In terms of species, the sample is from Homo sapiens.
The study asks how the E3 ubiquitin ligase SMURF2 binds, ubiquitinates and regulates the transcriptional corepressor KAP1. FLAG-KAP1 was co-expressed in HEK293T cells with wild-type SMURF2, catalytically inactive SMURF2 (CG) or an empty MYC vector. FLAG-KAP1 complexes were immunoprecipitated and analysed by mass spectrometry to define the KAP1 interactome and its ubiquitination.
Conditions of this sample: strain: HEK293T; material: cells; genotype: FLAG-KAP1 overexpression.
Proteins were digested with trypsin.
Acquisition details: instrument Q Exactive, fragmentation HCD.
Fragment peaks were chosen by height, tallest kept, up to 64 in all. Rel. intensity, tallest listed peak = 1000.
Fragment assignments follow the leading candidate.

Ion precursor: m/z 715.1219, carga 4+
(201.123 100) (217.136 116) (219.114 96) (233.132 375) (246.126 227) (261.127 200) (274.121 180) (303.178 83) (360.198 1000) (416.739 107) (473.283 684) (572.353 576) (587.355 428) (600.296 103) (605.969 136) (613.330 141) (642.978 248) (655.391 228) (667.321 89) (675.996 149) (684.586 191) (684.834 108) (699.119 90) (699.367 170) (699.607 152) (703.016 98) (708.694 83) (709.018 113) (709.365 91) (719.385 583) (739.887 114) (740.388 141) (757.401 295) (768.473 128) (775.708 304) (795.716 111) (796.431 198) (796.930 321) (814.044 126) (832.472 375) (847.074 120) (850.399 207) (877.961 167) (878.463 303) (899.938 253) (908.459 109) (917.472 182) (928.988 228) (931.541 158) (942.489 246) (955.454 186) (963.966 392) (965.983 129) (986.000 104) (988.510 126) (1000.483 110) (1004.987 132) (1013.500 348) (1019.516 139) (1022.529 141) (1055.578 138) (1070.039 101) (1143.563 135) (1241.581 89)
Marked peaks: 303.178 y3 +AGR | 360.198 y4 +G | 473.283 y5 +L | 572.353 y6 +V | 719.385 y7 +M(+15.99) | 832.472 y8 +L | 416.739 y8^2 | 931.541 y9 +V | 274.121 b2 +C(+57.02)L | 757.401 b6 | 1241.581 b10 | 850.399 b14^2 | 899.938 b15^2 +V | 600.296 b15^3 | 963.966 b16^2 +Q | 642.978 b16^3 | 1013.500 b17^2 +V | 675.996 b17^3 | 1070.039 b18^2 +L | 1143.563 b19^2 +M(+15.99) | 655.391 y7-CH4SO | 768.473 y8-CH4SO | 928.988 y17-H2O^2 | 955.454 b16-NH3^2 | 1004.987 b17-NH3^2 | 246.126 a2 | 699.119 prec-CH4SO^4 | 233.132 internal-LM(+15.99)-CO | 261.127 internal-LM(+15.99) | 699.367 prec-CH4SO^4 isotope
Proposed sequence: C(+57.02)LLDRVPEEEKDTNVQVLM(+15.99)VLGAGR, probability 99%
Modified residues: carbamidomethylation on C1 and oxidation on M19 | Monoisotopic mass: 2856.4474 Da | Bond coverage: 12 of 24 | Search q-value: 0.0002 | Source protein: Protein arginine N-methyltransferase 5 (PRMT5, O14744) | Protein positions: 344-368 | Taxon: Homo sapiens